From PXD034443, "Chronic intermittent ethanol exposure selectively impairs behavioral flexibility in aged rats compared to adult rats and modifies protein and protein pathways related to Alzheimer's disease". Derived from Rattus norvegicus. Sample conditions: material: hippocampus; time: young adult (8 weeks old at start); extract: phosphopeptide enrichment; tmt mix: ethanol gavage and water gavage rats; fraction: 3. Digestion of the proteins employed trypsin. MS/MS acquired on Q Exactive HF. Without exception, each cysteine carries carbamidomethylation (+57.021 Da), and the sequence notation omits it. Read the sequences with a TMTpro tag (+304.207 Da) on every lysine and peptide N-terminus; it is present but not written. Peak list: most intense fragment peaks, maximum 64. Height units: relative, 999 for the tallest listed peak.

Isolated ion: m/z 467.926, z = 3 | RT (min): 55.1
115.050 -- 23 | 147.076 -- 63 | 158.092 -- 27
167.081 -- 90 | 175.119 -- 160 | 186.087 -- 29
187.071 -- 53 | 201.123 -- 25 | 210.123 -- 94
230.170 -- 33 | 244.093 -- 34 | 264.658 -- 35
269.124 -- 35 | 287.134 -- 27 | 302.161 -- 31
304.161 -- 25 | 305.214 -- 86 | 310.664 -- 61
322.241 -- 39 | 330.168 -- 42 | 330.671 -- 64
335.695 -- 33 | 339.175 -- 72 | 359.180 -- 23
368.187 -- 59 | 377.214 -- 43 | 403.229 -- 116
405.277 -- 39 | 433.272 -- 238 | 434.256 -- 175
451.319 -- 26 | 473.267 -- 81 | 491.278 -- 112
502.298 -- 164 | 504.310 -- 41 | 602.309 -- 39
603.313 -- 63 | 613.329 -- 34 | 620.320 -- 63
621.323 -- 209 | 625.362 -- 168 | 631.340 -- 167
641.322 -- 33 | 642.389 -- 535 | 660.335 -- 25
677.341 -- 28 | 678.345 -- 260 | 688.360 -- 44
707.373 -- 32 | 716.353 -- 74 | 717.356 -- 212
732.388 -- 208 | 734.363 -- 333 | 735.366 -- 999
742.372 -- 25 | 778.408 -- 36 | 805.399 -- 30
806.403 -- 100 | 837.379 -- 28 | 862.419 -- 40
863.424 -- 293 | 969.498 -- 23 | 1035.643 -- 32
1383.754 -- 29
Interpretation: QAS(-h2o)PTEVVER
Match confidence: very likely, 85%
Close rivals: none found
Mods: dehydration on S3
Formula: C54[13C]7H101N15[15N]2O20
Taxon: Rattus norvegicus
Observed mass: 1400.756 Da
Stretches of unproven order: S3-P4
Peaks accounted for: 433.272 [b1]; 732.388 [y6]; 631.340 [y5]; 502.298 [y4]; 175.119 [y1]; 403.229 [y3]; 305.214 [cleaved tag]; 504.310 [b2]; 405.277 [a1]; 613.329 [y5-H2O]; 158.092 [y1-NH3]; 287.134 [y2-NH3]; 304.161 [y2]; 969.498 [y9]